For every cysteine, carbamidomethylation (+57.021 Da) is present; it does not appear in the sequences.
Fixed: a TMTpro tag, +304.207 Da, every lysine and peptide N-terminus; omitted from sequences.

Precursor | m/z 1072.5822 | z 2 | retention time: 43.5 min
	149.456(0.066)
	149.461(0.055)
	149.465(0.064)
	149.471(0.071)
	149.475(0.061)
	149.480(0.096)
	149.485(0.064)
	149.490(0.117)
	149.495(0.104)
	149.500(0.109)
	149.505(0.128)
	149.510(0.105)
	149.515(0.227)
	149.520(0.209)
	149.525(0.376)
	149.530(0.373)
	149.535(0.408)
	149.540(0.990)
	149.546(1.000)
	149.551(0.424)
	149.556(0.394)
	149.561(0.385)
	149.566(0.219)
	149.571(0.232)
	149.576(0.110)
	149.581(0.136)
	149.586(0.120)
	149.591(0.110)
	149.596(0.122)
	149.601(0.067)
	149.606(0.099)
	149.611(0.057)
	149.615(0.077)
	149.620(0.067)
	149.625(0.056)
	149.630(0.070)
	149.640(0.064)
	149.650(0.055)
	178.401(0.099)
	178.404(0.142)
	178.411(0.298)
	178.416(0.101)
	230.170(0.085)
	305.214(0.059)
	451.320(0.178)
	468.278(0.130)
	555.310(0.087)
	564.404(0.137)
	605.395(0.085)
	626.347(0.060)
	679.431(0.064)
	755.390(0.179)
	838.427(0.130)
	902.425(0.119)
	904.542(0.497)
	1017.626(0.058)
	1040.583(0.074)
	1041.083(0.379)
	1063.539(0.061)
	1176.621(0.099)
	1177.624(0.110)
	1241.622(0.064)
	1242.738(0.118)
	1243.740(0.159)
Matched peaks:
intact tag	305.214
y1	451.320
b1	468.278
b2	555.310
y2	564.404
b3	626.347
y3	679.431
b4	755.390
b5-64	838.427
b5	902.425
y5	904.542
y6	1017.626
prec-64^2	1040.583
b7-64	1063.539
b8-64	1176.621
b8-64 iso1	1177.624
y8	1242.738
y8 iso1	1243.740
Candidates, best first: {"YSAEM(ox)PQLPQDLK": "high"}
Elemental formula: C83[13C]14H156N18[15N]4O29S
Monoisotopic mass: 2143.1480 Da
Error: +0.8 ppm
Explained intensity: 21%
Protein: DNA polymerase alpha catalytic subunit (POLA1, P09884)
Measured neutral mass: 2143.150 Da

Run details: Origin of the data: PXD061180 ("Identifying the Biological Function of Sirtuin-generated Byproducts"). The analysed material came from Homo sapiens. Recorded for this sample: strain: HCT116; material: cell lysate; extract: soluble fraction after 48-58 °C heat gradient; multiplexed treatments: water control, O-acetyl-ADP-ribose, ADP-ribose, nicotinamide, NAD, AMP (1 mM each). Proteins were proteolysed with trypsin. Fragmentation by HCD; spectra measured on Orbitrap Fusion Lumos.